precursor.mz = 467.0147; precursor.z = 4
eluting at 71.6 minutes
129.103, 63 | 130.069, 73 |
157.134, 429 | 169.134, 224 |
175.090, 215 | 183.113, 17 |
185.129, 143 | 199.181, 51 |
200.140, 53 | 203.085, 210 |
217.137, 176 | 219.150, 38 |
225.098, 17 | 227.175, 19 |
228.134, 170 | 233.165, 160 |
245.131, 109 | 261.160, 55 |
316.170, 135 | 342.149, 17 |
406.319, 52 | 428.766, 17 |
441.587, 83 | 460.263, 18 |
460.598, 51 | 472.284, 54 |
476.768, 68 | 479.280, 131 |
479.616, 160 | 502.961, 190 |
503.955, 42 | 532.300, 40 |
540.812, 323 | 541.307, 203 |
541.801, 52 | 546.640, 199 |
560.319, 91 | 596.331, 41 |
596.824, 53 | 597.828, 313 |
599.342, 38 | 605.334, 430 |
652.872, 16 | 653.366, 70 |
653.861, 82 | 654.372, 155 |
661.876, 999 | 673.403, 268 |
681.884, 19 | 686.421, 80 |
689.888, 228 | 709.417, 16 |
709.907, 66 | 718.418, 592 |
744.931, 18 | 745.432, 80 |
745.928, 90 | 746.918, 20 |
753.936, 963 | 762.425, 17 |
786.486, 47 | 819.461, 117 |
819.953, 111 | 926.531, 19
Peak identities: 428.766: y6++; 472.284: y7++; 540.812: y8++; 605.334: y9++; 661.876: y10++; 441.587: y10+++; 718.418: y11++; 479.280: y11+++; 753.936: y12++; 502.961: y12+++; 819.461: y13++; 546.640: y13+++; 228.134: b2; 129.103: y1-H2O; 926.531: y7-NH3; 532.300: y8-NH3++; 596.331: y9-H2O++; 596.824: y9-NH3++; 652.872: y10-H2O++; 653.366: y10-NH3++; 709.417: y11-H2O++; 709.907: y11-NH3++; 744.931: y12-H2O++; 200.140: a2; 157.134: internal AI-CO; 175.090: internal MA-CO; 185.129: internal AI; 199.181: internal IL-CO; 203.085: internal MA; 217.137: internal LM-CO; 225.098: internal HS; 227.175: internal IL; 245.131: internal LM; 316.170: internal LMA; 479.616: y11+++ M+1
Best hit: (carb)-ALMAILEHSHRIRFK, 99%
Modifications: carbamylation on the N-terminus
Calculated mass: 1864.0254 Da
Protein: General transcription factor II-I repeat domain-containing protein 1 (GTF2IRD1, Q9UHL9)
Position in protein: 185-199
Precursor neutral mass: 1864.030 Da

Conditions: Species: Homo sapiens. Proteins were digested with trypsin. Method used for fragmentation: HCD.